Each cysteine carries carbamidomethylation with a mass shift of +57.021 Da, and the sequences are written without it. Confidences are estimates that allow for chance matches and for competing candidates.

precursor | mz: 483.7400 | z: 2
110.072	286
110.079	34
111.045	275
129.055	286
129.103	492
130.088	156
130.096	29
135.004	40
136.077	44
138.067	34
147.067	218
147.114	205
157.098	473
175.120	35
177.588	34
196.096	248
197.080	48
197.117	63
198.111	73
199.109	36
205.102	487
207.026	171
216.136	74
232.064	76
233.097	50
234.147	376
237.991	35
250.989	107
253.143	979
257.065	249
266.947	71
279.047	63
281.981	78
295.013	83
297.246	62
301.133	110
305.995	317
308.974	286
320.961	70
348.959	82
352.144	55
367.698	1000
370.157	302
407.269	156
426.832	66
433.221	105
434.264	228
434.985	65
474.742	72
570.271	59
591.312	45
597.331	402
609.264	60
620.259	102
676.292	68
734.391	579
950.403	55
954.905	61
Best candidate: TMHYSISK
Reliability: fairly high, 90%
Chemical formula: C42H67N11O13S
Cleavages seen: 7 of 7
Source protein: Vascular endothelial growth factor receptor 1 (FLT1, P17948)
Taxon: Homo sapiens
Precursor neutral mass: 965.465 Da
Stretches of unproven order: none
Fragment ions: 110.072 [imm H], 129.103 [y1-H2O], 130.088 [y1-NH3], 136.077 [imm Y], 147.114 [y1], 205.102 [a2], 216.136 [y2-H2O], 233.097 [b2], 234.147 [y2], 301.133 [HY internal], 352.144 [b3-H2O], 367.698 [y6^2+], 370.157 [b3], 433.221 [y7^2+], 434.264 [y4], 474.742 [precursor-H2O^2+], 597.331 [y5], 620.259 [b5], 734.391 [y6]

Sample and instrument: The sample originates from Homo sapiens. The peptides result from digestion with trypsin. Peptides were fragmented with HCD.